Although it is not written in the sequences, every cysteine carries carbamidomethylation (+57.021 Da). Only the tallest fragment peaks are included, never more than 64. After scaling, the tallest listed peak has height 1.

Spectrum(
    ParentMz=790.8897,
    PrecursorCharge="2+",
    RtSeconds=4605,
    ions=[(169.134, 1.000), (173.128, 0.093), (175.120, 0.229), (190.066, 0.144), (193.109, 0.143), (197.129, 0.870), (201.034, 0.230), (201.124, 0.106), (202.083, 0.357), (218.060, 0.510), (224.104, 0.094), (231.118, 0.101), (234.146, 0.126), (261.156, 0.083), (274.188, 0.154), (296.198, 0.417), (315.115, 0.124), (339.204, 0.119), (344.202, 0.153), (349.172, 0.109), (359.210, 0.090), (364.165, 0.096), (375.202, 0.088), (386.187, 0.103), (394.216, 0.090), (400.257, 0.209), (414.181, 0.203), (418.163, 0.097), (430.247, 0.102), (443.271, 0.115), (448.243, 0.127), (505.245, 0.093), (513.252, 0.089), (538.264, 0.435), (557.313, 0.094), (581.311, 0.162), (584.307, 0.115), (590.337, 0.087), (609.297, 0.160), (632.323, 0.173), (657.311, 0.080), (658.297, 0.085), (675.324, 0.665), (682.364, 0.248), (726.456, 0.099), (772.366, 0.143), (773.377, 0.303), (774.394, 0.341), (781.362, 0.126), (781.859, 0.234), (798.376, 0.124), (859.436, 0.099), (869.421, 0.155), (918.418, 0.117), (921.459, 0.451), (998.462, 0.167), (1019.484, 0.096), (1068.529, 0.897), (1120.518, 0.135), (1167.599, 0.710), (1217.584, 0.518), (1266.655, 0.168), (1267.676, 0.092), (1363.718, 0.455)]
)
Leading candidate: GCPVVFFVHGGNYK 0.99
Calculated mass: 1579.7606 Da | Precursor mass error: +2.7 ppm | Bond coverage: 8 of 13 | Protein's organism: Bombyx mori
Peak labels: y5 (538.26), y6 (675.32), y7 (774.39), y8 (921.46), y9 (1068.53), y10 (1167.60), y10^2 (584.31), y11 (1266.66), y12 (1363.72), y12^2 (682.36), b2 (218.06), b3 (315.12), b4 (414.18), b5 (513.25), y6-NH3 (658.30), a2 (190.07), a4 (386.19), int(PVV) (296.20), int(VFF) (394.22), int(PVVFF) (590.34)

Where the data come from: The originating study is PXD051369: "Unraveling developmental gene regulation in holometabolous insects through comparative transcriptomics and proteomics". Species of origin: Bombyx mori. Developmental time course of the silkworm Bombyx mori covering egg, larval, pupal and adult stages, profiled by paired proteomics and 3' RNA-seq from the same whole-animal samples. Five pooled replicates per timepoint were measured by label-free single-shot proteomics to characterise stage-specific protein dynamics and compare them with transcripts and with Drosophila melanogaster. Sample details: material: whole animal; time: pupa, day 3 post-pupation; stage: pupa. Proteins were proteolysed with trypsin. MS instrument: Orbitrap Exploris 480 | fragmentation: HCD.